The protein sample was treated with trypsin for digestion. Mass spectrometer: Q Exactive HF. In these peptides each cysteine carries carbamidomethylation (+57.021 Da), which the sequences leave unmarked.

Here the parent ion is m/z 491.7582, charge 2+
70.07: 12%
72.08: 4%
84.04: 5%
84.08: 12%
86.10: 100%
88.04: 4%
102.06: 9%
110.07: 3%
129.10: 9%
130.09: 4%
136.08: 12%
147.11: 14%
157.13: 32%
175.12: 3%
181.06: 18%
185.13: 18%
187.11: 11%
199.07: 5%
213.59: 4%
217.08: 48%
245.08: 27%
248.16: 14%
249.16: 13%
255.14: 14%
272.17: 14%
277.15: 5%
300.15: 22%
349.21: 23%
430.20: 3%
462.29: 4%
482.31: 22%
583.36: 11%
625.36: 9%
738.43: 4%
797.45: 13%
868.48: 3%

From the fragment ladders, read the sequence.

Precursor m/z 491.7582 at 2+ works out to 981.502 Da neutral mass.

y series read C-terminus first; origin at water plus a proton (19.018):
y1 147.11: +128.09 = K
y2 248.16: +101.05 = T
y3 349.21: +101.05 = T
y4 462.29: +113.08 = L/I
y5 625.36: +163.07 = Y
y6 738.43: +113.07 = L/I
MH+ minus the last y ion: 244.08 = a mass that would fit D + E, or M(+15.99) + P

The steps fix [gap 244.08]LYLTTK, where a mass stands for residues that they leave open. I and L are not distinguished.

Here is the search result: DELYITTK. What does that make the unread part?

244.08: DE, 244.070 by calculation
The whole peptide comes to 981.502 Da, against 981.502 measured.

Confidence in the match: secure
Matched peaks:
  84.04 imm E-H2O
  84.08 imm K-NH3
  86.10 imm L/I
  88.04 a1
  102.06 imm E
  129.10 y1-H2O
  130.09 y1-NH3
  136.08 imm Y
  147.11 y1
  217.08 a2
  245.08 b2
  248.16 y2
  249.16 internal LY-CO
  277.15 internal LY
  349.21 y3
  462.29 y4
  625.36 y5
  738.43 y6
Probable second peptide in the scan: LADVTPIPR (2+, m/z 491.29): y1 175.12, b2 185.13, y2 272.17, b3 300.15, y4 482.31, y5 583.36, y7 797.45